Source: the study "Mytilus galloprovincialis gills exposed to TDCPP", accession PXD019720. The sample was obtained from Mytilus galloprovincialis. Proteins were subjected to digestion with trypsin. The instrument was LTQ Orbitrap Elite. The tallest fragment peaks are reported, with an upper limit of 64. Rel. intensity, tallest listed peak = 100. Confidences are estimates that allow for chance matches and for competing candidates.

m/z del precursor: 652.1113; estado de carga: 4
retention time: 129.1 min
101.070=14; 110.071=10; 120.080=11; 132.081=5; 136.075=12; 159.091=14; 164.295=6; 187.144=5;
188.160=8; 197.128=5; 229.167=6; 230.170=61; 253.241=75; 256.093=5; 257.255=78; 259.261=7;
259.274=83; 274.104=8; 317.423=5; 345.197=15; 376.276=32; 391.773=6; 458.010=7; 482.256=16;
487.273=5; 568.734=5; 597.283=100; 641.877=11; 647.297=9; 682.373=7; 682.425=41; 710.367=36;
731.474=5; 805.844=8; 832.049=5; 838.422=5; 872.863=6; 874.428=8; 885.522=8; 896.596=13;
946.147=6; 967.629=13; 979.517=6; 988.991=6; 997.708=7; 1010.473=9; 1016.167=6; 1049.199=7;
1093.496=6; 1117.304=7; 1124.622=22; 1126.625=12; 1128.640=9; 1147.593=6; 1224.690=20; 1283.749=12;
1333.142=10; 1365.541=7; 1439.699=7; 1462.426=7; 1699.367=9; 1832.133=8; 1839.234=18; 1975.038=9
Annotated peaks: b3 (597.283), tag ion (230.170), b4 (710.367), y1 (376.276), b2 (482.256), b1 (345.197), W immonium (159.091), Q immonium (101.070), y3 (896.596), y4 (967.629), Y immonium (136.075), y6++ (641.877), H immonium (110.071), b7 (1010.473), int(GDT) (274.104), a4 (682.373), b5 (838.422), int(GDT-H2O) (256.093)
Top hit: [+229.1629]-DHDIQGDTLVWEAYK[+229.1629]K[+229.1629], probability 0.99
Molecular formula: C110[13C]12H188N25[15N]3O34; Calculated monoisotopic mass: 2604.4156 Da; Matched intensity: 38%; Bond coverage: 10 of 15; Protein's organism: Mytilus galloprovincialis; Neutral mass: 2604.416 Da; Order taken from the database: G6-D7, T8-V10, W11-E12, Y14-K15